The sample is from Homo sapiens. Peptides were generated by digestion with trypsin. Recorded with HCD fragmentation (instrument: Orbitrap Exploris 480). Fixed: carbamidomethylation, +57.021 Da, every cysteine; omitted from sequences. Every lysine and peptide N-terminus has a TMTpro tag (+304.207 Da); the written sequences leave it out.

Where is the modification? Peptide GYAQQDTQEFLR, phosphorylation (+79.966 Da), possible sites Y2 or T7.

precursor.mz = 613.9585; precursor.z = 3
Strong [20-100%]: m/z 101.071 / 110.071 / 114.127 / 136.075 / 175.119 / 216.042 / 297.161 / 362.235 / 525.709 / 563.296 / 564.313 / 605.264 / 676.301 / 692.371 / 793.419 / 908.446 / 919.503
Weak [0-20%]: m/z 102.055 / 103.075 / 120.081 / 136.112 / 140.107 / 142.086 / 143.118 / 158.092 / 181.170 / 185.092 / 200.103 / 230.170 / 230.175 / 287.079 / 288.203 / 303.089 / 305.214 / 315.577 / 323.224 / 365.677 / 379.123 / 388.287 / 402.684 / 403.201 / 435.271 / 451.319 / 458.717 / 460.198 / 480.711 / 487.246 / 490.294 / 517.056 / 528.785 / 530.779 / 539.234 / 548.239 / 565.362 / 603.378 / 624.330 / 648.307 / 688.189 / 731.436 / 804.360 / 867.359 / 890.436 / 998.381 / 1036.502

Y2 accounts for b_2 at 605.264, b_3 at 676.301 and y_7 at 908.446, which T7 cannot do. GY(+79.97)AQQDTQEFLR, with Y2 as the site.

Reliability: very high, 99%
Annotation: y_1 = 175.119 | y_2 = 288.203 | y_3 = 435.271 | y_4 = 564.313 | y_5 = 692.371 | y_6 = 793.419 | y_7 = 908.446 | y_8 = 1036.502 | b_1 = 362.235 | b_2 = 605.264 | b_3 = 676.301 | b_4 = 804.360 | y_1-NH3 = 158.092 | y_7-H2O = 890.436 | a_3 = 648.307 | imm Q = 101.071 | imm E = 102.055 | imm F = 120.081 | imm Y = 136.075 | imm Y(ph) = 216.042 | intact tag = 305.214